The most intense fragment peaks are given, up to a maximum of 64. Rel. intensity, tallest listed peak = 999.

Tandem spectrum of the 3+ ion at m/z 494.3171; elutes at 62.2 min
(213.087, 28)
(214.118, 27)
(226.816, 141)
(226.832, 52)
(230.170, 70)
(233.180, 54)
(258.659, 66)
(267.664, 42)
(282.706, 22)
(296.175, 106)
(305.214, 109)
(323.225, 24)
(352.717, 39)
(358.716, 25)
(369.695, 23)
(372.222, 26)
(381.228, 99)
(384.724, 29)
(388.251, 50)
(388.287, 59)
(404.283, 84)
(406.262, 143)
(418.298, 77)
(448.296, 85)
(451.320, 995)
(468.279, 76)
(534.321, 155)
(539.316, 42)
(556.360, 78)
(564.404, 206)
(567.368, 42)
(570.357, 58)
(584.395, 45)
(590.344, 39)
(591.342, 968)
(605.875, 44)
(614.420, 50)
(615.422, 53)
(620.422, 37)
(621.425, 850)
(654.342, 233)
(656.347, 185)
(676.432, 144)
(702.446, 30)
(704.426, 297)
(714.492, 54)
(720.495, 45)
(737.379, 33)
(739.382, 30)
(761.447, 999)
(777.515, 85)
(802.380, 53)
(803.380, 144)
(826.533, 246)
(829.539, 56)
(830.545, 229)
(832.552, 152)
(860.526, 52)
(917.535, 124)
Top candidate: (tmtpro)-TQGLGVGLK(tmtpro)
Confidence: confident
Competing matches: none
PTMs: a TMTpro tag on the N-terminus and a TMTpro tag on K9
Mass error: +1.7 ppm
Intensity explained: 61%
Backbone bonds with an ion: 8 of 8
Measured neutral mass: 1479.929 Da
Residues the ladder does not order: none
Fragment assignments:
- int GVG, 214.118
- y2^2, 282.706
- intact tag, 305.214
- b1, 406.262
- y1, 451.320
- b2, 534.321
- y2, 564.404
- b3, 591.342
- y3, 621.425
- a4, 676.432
- b4, 704.426
- y4, 720.495
- b5, 761.447
- y5, 777.515
- b7, 917.535

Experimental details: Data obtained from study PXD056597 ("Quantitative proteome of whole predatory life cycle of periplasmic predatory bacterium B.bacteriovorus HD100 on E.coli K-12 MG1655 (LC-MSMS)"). Organism of origin: Bdellovibrio bacteriovorus HD100. Experimental condition: strain: HD100 and K-12 MG1655; material: cell pellet; genotype: wild type; medium: Ca/HEPES buffer. Digestion protease: trypsin. The peptides were measured on Orbitrap Fusion Lumos.